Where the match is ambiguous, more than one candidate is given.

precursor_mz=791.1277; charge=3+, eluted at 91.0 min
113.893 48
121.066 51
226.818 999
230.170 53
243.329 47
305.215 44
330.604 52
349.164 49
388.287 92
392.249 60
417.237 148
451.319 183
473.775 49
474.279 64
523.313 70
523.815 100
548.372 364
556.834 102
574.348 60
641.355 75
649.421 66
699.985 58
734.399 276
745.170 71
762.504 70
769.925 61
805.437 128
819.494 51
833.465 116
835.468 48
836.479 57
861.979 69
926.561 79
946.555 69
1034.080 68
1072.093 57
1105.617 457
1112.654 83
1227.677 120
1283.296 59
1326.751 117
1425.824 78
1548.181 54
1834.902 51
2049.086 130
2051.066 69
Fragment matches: no ion series assigned
Candidate: none found
Measured neutral mass: 2370.361 Da

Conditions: Cleaved with trypsin. Acquisition instrument: Orbitrap Fusion Lumos.